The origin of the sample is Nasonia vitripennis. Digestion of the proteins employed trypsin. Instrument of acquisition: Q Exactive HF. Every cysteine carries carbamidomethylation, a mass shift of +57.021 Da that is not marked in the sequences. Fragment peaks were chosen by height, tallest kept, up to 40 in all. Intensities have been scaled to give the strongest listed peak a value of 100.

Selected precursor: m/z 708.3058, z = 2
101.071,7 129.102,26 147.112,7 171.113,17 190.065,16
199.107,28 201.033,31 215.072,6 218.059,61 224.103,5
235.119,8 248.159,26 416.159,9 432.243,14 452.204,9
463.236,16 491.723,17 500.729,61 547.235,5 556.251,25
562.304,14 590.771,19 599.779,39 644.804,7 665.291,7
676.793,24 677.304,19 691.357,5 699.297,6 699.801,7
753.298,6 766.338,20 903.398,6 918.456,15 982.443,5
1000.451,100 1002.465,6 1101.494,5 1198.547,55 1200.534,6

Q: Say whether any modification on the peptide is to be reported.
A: No, there is none to report.

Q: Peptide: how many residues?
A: Number of residues: 12.

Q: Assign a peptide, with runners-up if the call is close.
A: GCPTPHTCQETK - secure

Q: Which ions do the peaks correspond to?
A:
147.112	y1
248.159	y2
665.291	y5
766.338	y6
903.398	y7
452.204	y7 2+
1000.451	y8
500.729	y8 2+
1101.494	y9
1198.547	y10
599.779	y10 2+
218.059	b2
416.159	b4
129.102	y1-H2O
982.443	y8-H2O
491.723	y8-H2O 2+
590.771	y10-H2O 2+
190.065	a2
699.297	precursor-H2O 2+
171.113	PT-CO internal
199.107	PT internal
235.119	PH internal
753.298	PHTCQE internal
101.071	Q immonium
699.801	precursor-H2O 2+ 13C

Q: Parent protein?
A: Papilin (A0A7M7QCG3), residues 1227 to 1238; it is shared, with other genes numbering 4.